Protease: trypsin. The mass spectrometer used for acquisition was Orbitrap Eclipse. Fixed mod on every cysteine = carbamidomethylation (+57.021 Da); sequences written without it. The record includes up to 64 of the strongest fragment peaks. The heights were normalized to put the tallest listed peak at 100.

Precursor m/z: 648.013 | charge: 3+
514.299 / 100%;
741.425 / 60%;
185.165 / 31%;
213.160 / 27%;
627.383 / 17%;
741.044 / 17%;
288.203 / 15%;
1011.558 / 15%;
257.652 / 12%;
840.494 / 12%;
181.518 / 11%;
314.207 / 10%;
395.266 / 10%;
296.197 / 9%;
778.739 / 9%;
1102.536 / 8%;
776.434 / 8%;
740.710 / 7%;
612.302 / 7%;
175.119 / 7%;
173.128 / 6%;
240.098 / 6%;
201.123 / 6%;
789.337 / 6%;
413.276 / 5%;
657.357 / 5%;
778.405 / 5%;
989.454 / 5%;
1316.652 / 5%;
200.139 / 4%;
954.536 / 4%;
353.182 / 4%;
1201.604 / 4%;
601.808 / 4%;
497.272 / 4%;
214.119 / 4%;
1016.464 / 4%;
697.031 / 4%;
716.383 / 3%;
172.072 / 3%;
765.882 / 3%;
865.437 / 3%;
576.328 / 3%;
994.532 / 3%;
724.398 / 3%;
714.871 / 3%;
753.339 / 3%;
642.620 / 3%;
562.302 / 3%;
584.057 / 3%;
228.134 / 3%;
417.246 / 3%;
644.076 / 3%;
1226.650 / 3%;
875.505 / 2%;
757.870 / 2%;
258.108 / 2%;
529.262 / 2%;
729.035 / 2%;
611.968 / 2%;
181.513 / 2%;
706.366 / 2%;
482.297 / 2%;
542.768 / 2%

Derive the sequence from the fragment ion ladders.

The precursor's neutral mass is 1941.017 Da, given m/z 648.013 and charge 3+.

Series: y; read from: C-terminus; start: water plus a proton (19.018):
y1 175.119: +156.101 = R
y2 288.203: +113.084 = L/I
y3 417.246: +129.043 = E
y4 514.299: +97.053 = P
y5 627.383: +113.084 = L/I
y6 741.425: +114.042 = N
y7 840.494: +99.069 = V
y8 954.536: +114.042 = N
y9 1011.558: +57.022 = G
y11 1226.650: +215.092 = a gap (could be N + T, or Q + S, in either order)
Final y -> MH+: 715.37 = a stretch that the mass alone does not identify

b series | from N-terminus | start H+ (1.007):
b2 213.160: +212.153 = a gap (could be L/I + V, in either order)
b3 314.207: +101.047 = T
b4 413.276: +99.069 = V
b? 716.383: +303.107 = a stretch that the mass alone does not identify
b? 1102.536: +386.153 = a stretch that the mass alone does not identify
b? 1201.604: +99.068 = V

Sequence with mass gaps: [212.153]TV[303.107][215.092]GNVNLPELR. L stands for leucine or isoleucine, which have the same mass.

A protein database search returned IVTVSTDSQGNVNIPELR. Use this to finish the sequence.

- IV: calculated 212.152, observed 212.153
- STD: calculated 303.107, observed 303.107
- SQ: calculated 215.091, observed 215.092
The whole peptide comes to 1941.017 Da, against 1941.017 measured.

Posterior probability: 99%
Annotated peaks: 175.119 y1, 288.203 y2, 417.246 y3, 514.299 y4, 257.652 y4²⁺, 627.383 y5, 741.425 y6, 840.494 y7, 954.536 y8, 1011.558 y9, 1226.650 y11, 865.437 y16²⁺, 213.160 b2, 314.207 b3, 413.276 b4, 716.383 b7, 1102.536 b11, 1201.604 b12, 497.272 y4-NH3, 724.398 y6-NH3, 994.532 y9-NH3, 296.197 b3-H2O, 395.266 b4-H2O, 482.297 b5-H2O, 185.165 a2, 172.072 internal GN, 173.128 internal VT-CO, 200.139 internal NI-CO, 201.123 internal VT, 214.119 internal NV, 228.134 internal NI